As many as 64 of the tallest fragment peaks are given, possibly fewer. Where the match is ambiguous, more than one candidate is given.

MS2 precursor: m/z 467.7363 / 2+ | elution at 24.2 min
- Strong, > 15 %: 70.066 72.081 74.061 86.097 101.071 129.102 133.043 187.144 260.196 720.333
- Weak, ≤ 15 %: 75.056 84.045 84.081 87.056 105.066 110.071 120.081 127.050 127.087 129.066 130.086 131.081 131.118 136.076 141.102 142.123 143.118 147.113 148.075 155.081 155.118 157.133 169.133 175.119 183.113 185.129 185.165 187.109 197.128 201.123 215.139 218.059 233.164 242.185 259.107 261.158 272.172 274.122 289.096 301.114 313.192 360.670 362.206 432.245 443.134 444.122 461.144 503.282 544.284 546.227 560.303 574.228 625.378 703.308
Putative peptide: TLC(cam)GAGDIK 99%
Mods: carbamidomethylation on C3 | Bonds covered: 6 of 8 | Measured neutral mass: 933.458 Da | Order not shown by the fragments: T1-L2, G6-D7
Assignments: a1 = 74.061; imm. K-17 = 84.081; imm. L/I = 86.097; GA-28 internal = 101.071; GA internal = 129.066; y1-18 = 129.102; y1-17 = 130.086; imm. C(cam) = 133.043; y1 = 147.113; a2 = 187.144; b2-18 = 197.128; b2 = 215.139; C(cam)G internal = 218.059; y2-18 = 242.185; y2 = 260.196; LC(cam) internal = 274.122; C(cam)GA internal = 289.096; GAGD internal = 301.114; y7(2+) = 360.670; y4 = 432.245; y5 = 503.282; y6 = 560.303; y7-17 = 703.308; y7 = 720.333

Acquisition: Recorded for this sample: genotype: wild type; material: liver. Proteins were digested with trypsin. Fragmentation technique: HCD.